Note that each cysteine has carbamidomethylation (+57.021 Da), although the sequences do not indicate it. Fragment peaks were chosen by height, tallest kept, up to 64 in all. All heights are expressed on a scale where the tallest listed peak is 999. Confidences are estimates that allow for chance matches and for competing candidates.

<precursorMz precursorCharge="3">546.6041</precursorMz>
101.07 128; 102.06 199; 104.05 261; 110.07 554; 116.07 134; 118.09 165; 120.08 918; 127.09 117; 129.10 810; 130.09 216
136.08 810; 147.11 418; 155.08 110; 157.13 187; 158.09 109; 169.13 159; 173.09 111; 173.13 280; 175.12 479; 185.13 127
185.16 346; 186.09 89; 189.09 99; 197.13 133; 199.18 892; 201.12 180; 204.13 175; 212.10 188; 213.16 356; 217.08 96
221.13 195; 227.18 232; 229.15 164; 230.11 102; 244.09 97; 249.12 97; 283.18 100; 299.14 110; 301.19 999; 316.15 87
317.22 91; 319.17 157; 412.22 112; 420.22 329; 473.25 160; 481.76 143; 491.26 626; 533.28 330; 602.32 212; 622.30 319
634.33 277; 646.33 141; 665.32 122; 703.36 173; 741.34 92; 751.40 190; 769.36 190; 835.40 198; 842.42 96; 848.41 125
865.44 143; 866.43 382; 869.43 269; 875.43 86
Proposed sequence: KPPATSSAEFMATGSR
Reliability: 0.90
Modifications: none; Chemical formula: C69H112N20O24S; Precursor mass error: +1.6 ppm; Matched intensity: 27%; Cleavages seen: 6 of 15; Protein's organism: Neurospora crassa
Identified fragments: 102.06 -> E immonium, 104.05 -> M immonium, 120.08 -> F immonium, 158.09 -> y1-NH3, 175.12 -> y1, 212.10 -> internal-ATG-H2O, 230.11 -> internal-ATG, 319.17 -> y3, 420.22 -> y4, 473.25 -> y5-H2O, 491.26 -> y5, 622.30 -> y6, 769.36 -> y7, 869.43 -> b9

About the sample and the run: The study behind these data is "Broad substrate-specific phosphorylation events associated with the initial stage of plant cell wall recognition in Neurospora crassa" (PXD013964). Organism: Neurospora crassa. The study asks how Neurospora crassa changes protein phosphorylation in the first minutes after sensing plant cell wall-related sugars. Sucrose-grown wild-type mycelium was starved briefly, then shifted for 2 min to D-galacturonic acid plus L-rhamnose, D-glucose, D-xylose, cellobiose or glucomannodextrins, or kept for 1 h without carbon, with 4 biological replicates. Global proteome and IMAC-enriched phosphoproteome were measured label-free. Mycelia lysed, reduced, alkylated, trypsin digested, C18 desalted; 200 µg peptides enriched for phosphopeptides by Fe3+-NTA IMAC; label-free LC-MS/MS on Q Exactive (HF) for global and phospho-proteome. The sample: strain: FGSC 2489; genotype: wild type; medium: Vogel's salts, pre-grown on 2% sucrose; treatment: glucomannodextrins; dose: 2 mM; time: 2 minute. Proteolysis: trypsin.